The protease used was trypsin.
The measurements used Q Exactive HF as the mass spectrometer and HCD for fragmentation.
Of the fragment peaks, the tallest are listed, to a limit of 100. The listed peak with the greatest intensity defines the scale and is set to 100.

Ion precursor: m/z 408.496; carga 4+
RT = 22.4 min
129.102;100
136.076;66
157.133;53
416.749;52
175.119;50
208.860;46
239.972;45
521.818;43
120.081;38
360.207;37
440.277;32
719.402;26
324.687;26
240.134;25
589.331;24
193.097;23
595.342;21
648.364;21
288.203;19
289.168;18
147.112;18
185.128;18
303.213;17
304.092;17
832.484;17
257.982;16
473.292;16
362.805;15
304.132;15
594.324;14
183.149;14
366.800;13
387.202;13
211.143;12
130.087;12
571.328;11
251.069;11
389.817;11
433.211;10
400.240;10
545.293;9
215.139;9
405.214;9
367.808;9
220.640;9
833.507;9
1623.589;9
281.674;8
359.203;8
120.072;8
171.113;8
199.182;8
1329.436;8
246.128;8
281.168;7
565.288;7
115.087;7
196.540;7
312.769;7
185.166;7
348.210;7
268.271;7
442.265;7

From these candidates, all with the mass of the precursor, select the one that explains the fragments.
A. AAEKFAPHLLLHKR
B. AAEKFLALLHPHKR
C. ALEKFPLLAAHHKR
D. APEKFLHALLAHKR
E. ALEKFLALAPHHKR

Pick C, ALEKFPLLAAHHKR. Number of matched b and y ions: 5 for A, 4 for B, 19 for C, 5 for D and 11 for E.

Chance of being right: 90%
Ions assigned: 175.12 is y1, 303.21 is y2, 440.28 is y3, 220.64 is y3^2+, 289.17 is y4^2+, 648.36 is y5, 324.69 is y5^2+, 719.40 is y6, 360.21 is y6^2+, 832.48 is y7, 416.75 is y7^2+, 473.29 is y8^2+, 521.82 is y9^2+, 348.21 is y9^3+, 595.34 is y10^2+, 185.13 is b2, 442.27 is b4, 589.33 is b5, 400.24 is b7^2+, 571.33 is b5-18, 157.13 is a2, 183.15 is internal PL-28, 211.14 is internal PL, 387.20 is internal EKF-18, 405.21 is internal EKF, 120.08 is immonium F